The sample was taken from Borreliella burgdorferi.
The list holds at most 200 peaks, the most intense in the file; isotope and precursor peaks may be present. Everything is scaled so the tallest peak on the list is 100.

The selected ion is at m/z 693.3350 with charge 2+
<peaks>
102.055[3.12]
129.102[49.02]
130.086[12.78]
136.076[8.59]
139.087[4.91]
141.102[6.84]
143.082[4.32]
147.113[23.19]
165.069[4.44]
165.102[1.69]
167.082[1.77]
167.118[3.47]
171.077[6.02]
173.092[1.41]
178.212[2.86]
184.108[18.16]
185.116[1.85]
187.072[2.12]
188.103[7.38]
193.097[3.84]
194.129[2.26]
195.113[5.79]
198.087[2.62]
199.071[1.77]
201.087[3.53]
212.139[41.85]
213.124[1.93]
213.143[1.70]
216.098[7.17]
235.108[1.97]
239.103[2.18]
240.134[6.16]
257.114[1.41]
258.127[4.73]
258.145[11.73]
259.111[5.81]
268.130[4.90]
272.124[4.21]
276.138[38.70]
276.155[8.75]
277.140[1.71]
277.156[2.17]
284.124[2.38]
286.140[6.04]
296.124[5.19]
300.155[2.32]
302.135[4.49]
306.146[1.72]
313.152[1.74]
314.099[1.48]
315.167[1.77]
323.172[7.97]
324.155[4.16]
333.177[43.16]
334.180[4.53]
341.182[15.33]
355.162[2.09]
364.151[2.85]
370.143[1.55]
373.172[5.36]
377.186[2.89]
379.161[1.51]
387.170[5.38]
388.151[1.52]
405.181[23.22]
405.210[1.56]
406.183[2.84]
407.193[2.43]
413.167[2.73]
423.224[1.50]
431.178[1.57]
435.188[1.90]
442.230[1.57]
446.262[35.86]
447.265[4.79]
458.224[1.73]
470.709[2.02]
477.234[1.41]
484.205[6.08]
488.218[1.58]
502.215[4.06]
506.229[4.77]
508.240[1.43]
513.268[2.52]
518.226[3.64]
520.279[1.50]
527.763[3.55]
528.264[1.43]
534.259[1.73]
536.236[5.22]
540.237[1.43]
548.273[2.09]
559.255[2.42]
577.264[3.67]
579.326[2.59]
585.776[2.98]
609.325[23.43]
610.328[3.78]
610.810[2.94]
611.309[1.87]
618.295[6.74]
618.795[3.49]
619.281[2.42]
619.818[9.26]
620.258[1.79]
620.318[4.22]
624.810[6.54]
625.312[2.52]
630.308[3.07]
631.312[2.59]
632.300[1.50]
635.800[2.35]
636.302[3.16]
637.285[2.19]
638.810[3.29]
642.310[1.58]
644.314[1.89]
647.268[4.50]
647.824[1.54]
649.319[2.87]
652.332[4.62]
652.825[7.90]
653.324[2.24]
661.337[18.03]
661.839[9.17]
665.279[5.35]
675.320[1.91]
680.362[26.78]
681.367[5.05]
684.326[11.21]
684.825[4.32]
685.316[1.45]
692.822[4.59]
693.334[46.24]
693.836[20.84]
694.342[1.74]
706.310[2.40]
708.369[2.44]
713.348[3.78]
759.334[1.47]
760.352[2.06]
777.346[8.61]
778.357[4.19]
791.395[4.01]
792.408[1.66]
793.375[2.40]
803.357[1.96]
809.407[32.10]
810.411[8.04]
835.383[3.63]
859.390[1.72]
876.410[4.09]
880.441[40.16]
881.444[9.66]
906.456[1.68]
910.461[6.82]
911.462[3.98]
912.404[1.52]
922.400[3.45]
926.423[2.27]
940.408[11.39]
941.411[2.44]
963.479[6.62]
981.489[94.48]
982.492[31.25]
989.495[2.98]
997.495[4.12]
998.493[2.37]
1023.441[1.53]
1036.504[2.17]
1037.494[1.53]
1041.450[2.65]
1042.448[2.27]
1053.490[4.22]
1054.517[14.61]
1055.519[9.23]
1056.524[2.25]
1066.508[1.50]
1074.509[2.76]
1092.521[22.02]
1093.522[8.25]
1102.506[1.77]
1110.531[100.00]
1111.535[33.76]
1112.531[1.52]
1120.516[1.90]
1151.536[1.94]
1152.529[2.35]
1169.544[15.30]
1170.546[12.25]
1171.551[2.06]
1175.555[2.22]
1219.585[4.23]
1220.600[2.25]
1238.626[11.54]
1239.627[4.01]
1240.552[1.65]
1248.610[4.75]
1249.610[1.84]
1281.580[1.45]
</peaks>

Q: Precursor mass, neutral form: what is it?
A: Applying (m/z − 1.00728) × 2 yields 1384.655 Da.

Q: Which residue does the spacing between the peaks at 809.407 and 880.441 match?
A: The residue mass of alanine (A) is 71.037, which matches the gap of 71.034.

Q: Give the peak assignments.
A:
* 147.113 = y(1) +K
* 276.155 = y(2) +E
* 333.177 = y(3) +G
* 446.262 = y(4) +L
* 609.325 = y(5) +Y
* 680.362 = y(6) +A
* 809.407 = y(7) +E
* 405.210 = y(7)++
* 880.441 = y(8) +A
* 981.489 = y(9) +T
* 1238.626 = y(11) +KE
* 619.818 = y(11)++
* 276.138 = b(2) +M[+15.9949]K
* 405.181 = b(3) +E
* 506.229 = b(4) +T
* 577.264 = b(5) +A
* 706.310 = b(6) +E
* 777.346 = b(7) +A
* 940.408 = b(8) +Y
* 470.709 = b(8)++
* 1053.490 = b(9) +L
* 129.102 = y(1)-H2O
* 130.086 = y(1)-NH3
* 258.145 = y(2)-H2O
* 315.167 = y(3)-H2O
* 791.395 = y(7)-H2O
* 963.479 = y(9)-H2O
* 610.810 = y(11)-H2O++
* 212.139 = b(2)-CH4SO
* 258.127 = b(2)-H2O
* 259.111 = b(2)-NH3
* 341.182 = b(3)-CH4SO
* 387.170 = b(3)-H2O
* 388.151 = b(3)-NH3
* 442.230 = b(4)-CH4SO
* 488.218 = b(4)-H2O
* 513.268 = b(5)-CH4SO
* 559.255 = b(5)-H2O
* 642.310 = b(6)-CH4SO
* 713.348 = b(7)-CH4SO
* 759.334 = b(7)-H2O
* 876.410 = b(8)-CH4SO
* 922.400 = b(8)-H2O
* 989.495 = b(9)-CH4SO
* 1175.555 = b(11)-CH4SO
* 377.186 = a(3)
* 912.404 = a(8)
* 661.337 = precursor-CH4SO++
* 684.326 = precursor-H2O++
* 693.334 = precursor++
* 173.092 = internal TA
* 187.072 = internal GE
* 201.087 = internal AE
* 235.108 = internal AY
* 272.124 = internal AEA
* 277.156 = internal YL
* 284.124 = internal ETA-H2O
* 300.155 = internal LGE
* 302.135 = internal ETA
* 334.180 = internal YLG
* 364.151 = internal EAY
* 373.172 = internal TAEA
* 431.178 = internal ETAE
* 435.188 = internal AEAY
* 477.234 = internal EAYL
* 102.055 = immonium E
* 136.076 = immonium Y
* 213.143 = b(2)-CH4SO M+1
* 277.140 = b(2) M+1
* 406.183 = b(3) M+1
* 447.265 = y(4) M+1
* 610.328 = y(5) M+1
* 611.309 = y(11)-H2O++ M+1
* 620.318 = y(11)++ M+1
* 661.839 = precursor-CH4SO++ M+1
* 681.367 = y(6) M+1
* 684.825 = precursor-H2O++ M+1
* 685.316 = precursor-H2O++ M+2
* 693.836 = precursor++ M+1
* 694.342 = precursor++ M+2
* 778.357 = b(7) M+1
* 792.408 = y(7)-H2O M+1
* 810.411 = y(7) M+1
* 881.444 = y(8) M+1
* 941.411 = b(8) M+1
* 982.492 = y(9) M+1
* 1239.627 = y(11) M+1

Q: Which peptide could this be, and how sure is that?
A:
1. M[+15.9949]KETAEAYLGEK: 0.99